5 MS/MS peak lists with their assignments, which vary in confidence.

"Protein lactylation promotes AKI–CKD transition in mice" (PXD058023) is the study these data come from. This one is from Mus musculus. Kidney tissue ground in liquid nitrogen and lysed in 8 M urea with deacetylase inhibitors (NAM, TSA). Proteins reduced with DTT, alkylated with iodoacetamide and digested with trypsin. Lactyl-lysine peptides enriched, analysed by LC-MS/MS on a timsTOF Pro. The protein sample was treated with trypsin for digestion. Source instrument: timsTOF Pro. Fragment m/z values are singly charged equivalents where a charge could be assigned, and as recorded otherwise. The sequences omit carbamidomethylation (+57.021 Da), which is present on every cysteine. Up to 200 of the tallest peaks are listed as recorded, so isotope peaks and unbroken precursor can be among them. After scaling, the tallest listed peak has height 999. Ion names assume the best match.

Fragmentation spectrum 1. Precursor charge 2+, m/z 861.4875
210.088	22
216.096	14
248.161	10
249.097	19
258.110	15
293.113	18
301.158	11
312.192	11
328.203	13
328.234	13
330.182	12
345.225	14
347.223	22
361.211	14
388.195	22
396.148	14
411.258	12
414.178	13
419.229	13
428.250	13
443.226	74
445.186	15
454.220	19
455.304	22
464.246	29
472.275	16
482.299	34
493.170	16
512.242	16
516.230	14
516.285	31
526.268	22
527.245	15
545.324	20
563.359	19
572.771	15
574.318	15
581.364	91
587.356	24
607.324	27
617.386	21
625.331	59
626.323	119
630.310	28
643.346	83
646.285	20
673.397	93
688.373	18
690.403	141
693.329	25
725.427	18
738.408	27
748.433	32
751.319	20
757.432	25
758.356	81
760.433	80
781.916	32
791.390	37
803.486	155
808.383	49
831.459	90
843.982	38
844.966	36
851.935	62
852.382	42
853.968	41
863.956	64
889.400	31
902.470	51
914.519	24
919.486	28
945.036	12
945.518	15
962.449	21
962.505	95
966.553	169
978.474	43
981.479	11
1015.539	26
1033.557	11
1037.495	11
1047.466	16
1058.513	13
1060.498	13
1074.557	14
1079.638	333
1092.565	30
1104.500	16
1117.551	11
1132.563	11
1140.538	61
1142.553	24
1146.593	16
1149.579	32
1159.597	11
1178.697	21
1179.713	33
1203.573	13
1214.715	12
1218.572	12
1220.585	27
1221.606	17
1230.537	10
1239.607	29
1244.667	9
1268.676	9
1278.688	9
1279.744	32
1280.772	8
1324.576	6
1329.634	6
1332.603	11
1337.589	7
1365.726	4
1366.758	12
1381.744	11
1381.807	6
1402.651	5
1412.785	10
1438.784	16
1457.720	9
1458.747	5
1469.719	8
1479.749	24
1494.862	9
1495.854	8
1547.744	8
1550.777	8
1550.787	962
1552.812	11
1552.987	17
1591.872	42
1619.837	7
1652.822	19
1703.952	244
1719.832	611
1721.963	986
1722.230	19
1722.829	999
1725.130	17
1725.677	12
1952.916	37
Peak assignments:
* 248.161 = y(2) +TK
* 347.223 = y(3) +V
* 690.403 = y(5) +K[hydroxyisobutyryl]E
* 803.486 = y(6) +L
* 966.553 = y(7) +Y
* 1079.638 = y(8) +L
* 1178.697 = y(9) +V
* 1279.744 = y(10) +T
* 1494.862 = y(12) +NT
* 443.226 = b(4)
* 643.346 = b(6) +TV
* 919.486 = b(8) +LY
* 688.373 = b(11)²⁺ +LK[hydroxyisobutyryl]E
* 1591.872 = y(13)-NH3
* 526.268 = b(5)-H2O
* 527.245 = b(5)-NH3
* 625.331 = b(6)-H2O
* 626.323 = b(6)-NH3
* 738.408 = b(7)-H2O
* 902.470 = b(8)-NH3
* 1015.539 = b(9)-NH3
* 1721.963 = prec
* 1495.854 = y(12)+i
Best candidate: LNNTTVLYLK[hydroxyisobutyryl]EVTK
Probability: 55%
Could also be: LNNTTVLYLKEVTK[hydroxyisobutyryl], 30%
Localization is not certain.

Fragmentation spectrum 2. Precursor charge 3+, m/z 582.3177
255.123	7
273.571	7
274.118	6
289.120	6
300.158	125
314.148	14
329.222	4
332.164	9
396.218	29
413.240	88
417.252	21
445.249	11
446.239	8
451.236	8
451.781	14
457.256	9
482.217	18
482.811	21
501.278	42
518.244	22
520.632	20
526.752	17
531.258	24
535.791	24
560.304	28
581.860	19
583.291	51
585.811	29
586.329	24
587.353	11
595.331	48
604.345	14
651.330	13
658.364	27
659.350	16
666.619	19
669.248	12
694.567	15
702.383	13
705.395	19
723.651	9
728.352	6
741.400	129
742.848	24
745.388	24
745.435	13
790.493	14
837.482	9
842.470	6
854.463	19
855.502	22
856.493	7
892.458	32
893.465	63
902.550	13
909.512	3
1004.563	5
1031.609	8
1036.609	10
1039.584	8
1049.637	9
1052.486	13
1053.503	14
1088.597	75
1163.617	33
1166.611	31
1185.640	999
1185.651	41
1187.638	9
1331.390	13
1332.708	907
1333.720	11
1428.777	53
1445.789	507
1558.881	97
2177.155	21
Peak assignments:
* 604.345 = y(4)
* 741.400 = y(5) +H
* 501.278 = y(7)²⁺ +FI
* 1088.597 = y(8) +S
* 1185.640 = y(9) +P
* 1332.708 = y(10) +F
* 1445.789 = y(11) +L
* 1558.881 = y(12) +I
* 300.158 = b(3) +DAI
* 413.240 = b(4) +L
* 560.304 = b(5) +F
* 1004.563 = b(9)
* 586.329 = y(4)-H2O
* 535.791 = y(8)-H2O²⁺
* 1428.777 = y(11)-NH3
* 1333.720 = y(10)+i
Best candidate: DAILFPSFIHSQK[hydroxyisobutyryl]R
Probability: 60%
Could also be: DALLFPSFIHSQK[hydroxyisobutyryl]R, 30%
I/L variants: identical fragment masses.

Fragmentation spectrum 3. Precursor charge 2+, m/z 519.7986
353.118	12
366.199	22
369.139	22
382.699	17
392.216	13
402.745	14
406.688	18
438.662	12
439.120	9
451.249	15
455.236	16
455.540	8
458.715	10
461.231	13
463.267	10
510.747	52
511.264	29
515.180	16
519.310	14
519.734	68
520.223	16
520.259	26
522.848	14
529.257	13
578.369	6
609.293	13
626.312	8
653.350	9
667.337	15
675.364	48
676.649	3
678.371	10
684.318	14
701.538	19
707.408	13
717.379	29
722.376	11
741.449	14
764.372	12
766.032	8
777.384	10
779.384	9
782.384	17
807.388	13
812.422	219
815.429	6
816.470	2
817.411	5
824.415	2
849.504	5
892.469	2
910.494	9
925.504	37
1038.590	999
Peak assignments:
* 461.231 = y(4)
* 675.364 = y(5) +K[hydroxyisobutyryl]
* 812.422 = y(6) +H
* 925.504 = y(7) +L
* 578.369 = b(4)
* 707.408 = b(5) +E
* 1038.590 = prec
Best candidate: ILHK[hydroxyisobutyryl]EQGK
Probability: 80%
Could also be: ILHKEQGK[hydroxyisobutyryl], 5%
Localization is not certain.

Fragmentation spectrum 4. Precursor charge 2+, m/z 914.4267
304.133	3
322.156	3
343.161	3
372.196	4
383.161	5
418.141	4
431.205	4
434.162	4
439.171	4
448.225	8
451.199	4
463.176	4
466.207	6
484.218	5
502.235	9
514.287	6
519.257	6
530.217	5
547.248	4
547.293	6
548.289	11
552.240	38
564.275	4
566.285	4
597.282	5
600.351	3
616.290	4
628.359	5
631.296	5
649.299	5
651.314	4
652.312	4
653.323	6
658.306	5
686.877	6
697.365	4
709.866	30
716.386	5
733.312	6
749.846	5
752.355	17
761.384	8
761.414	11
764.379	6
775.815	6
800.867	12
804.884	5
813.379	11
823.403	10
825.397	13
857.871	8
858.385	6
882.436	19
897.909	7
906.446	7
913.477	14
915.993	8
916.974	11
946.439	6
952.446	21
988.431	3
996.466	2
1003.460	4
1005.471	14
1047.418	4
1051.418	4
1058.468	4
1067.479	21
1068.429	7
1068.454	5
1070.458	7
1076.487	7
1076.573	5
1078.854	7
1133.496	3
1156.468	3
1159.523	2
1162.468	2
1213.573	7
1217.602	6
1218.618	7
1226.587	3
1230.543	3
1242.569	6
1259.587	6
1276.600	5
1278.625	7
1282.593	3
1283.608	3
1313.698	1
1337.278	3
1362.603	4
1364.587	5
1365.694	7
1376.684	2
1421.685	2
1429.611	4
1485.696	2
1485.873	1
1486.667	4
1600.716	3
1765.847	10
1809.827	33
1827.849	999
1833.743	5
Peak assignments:
* 322.156 = y(2) +M[Oxidation]R
* 451.199 = y(3) +E
* 552.240 = y(4) +T
* 651.314 = y(5) +V
* 752.355 = y(6) +T
* 823.403 = y(7) +A
* 952.446 = y(8) +E
* 1067.479 = y(9) +D
* 1485.696 = y(12) +GFK[hydroxyisobutyryl]
* 1600.716 = y(13) +D
* 800.867 = y(13)²⁺
* 343.161 = b(3) +LND
* 547.248 = b(5) +GF
* 761.384 = b(6) +K[hydroxyisobutyryl]
* 1005.471 = b(8) +DE
* 1076.487 = b(9) +A
* 1276.600 = b(11) +TV
* 1217.602 = y(10)-CH4SO
* 383.161 = b(4)-NH3
* 988.431 = b(8)-NH3
* 1058.468 = b(9)-H2O
* 1159.523 = b(10)-H2O
* 1259.587 = b(11)-NH3
* 519.257 = a(5)
* 882.436 = prec-CH4SO²⁺
* 1827.849 = prec
Best candidate: LNDGFK[hydroxyisobutyryl]DEATVTEM[Oxidation]R
Probability: 35%

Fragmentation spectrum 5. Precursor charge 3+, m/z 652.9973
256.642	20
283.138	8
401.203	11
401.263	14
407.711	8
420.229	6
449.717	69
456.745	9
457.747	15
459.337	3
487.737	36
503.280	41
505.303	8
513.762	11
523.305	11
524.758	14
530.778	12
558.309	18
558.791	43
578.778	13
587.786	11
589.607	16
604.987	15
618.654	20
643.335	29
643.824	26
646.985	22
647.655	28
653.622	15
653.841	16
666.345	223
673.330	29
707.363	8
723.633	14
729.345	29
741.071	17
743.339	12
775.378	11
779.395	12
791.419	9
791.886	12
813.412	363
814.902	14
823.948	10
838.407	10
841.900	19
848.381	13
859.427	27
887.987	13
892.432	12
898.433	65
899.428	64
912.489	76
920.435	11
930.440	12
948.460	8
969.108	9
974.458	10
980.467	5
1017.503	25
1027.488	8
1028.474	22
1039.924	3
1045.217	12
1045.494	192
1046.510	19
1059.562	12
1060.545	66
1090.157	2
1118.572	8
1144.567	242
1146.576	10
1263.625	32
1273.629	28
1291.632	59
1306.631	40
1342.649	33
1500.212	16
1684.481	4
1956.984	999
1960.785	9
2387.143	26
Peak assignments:
* 503.280 = y(4)
* 666.345 = y(5) +Y
* 813.412 = y(6) +F
* 912.489 = y(7) +V
* 456.745 = y(7)²⁺
* 1059.562 = y(8) +F
* 643.335 = y(10)²⁺ +PE
* 401.203 = b(3) +ADK[hydroxyisobutyryl]
* 898.433 = b(7)
* 449.717 = b(7)²⁺
* 1045.494 = b(8) +F
* 1144.567 = b(9) +V
* 1291.632 = b(10) +F
* 1027.488 = b(8)-H2O
* 1028.474 = b(8)-NH3
* 1273.629 = b(10)-H2O
* 1017.503 = a(8)
* 646.985 = prec-H2O³⁺
* 1956.984 = prec
Best candidate: ADK[hydroxyisobutyryl]RDPEFVFYDQLK
Probability: 90%
Formula: C90H133N21O28
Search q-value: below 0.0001